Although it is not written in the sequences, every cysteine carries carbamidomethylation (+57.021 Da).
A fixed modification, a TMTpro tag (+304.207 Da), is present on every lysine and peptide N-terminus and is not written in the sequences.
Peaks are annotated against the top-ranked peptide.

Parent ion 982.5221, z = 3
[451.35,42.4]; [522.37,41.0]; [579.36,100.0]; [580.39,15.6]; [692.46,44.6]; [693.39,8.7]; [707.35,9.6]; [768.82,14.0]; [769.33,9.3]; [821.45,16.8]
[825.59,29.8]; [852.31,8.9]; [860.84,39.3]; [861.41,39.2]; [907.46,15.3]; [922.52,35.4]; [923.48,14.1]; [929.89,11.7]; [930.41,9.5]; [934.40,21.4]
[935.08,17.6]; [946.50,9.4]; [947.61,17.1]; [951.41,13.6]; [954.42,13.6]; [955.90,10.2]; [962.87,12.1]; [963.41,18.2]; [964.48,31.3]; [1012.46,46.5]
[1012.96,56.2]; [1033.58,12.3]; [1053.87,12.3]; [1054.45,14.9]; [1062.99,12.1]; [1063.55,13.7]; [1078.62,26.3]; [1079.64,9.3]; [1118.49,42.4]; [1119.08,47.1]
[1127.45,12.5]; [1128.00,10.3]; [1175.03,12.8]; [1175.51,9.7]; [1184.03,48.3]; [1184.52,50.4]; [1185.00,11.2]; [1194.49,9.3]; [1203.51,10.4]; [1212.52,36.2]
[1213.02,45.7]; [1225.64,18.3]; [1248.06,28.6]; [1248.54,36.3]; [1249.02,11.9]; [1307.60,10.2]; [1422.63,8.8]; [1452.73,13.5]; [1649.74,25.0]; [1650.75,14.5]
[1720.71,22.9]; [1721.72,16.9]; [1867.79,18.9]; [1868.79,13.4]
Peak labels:
451.35 → y1 +K
522.37 → y2 +A
579.36 → y3 +G
692.46 → y4 +L
821.45 → y5 +E
922.52 → y6 +T
1078.62 → y8 +GV
1225.64 → y9 +F
707.35 → b3 +SWE
907.46 → b5 +SI
1194.49 → b8 +DGD
1307.60 → b9 +L
1422.63 → b10 +D
768.82 → b12++ +GG
1649.74 → b13 +L
825.59 → b13++
1720.71 → b14 +A
860.84 → b14++
1867.79 → b15 +F
963.41 → b16++ +G
1012.96 → b17++ +V
1062.99 → b18++ +T
1127.45 → b19++ +E
1184.03 → b20++ +L
1213.02 → b21++ +G
1248.54 → b22++ +A
1118.49 → b19-H2O++
1175.03 → b20-H2O++
934.40 → b15++ or y16++
580.39 → y3 isotope
693.39 → y4 isotope
923.48 → y6 isotope
1079.64 → y8 isotope
1650.75 → b13 isotope
1721.72 → b14 isotope
1868.79 → b15 isotope
Ranked matches:
* SWESIDGDLDGGLAFGVTELGAK (confidence 0.99)
Precursor mass error: +4.4 ppm; Explained intensity: 63%; Cleavages seen: 16 of 22; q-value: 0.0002; Source protein: LPXTG cell wall anchor domain-containing protein (KY5_4870c, A0A291QE93); Protein's organism: Streptomyces formicae; Stretches of unproven order: S1-E3, S4-I5, D6-D8

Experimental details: The sample was sourced from Streptomyces formicae. Biomass from SFM agar (5 days, cellophane) lysed in SDS, chloroform/methanol precipitation, trypsin digestion in SDC, TMT16plex labelling, pooled, high-pH reversed-phase fractionation, LC-MS/MS on Orbitrap Eclipse. The sample was digested using trypsin. Instrument and fragmentation method: Orbitrap Eclipse, CID. Fragments were measured at unit resolution, so match them within 0.5 m/z.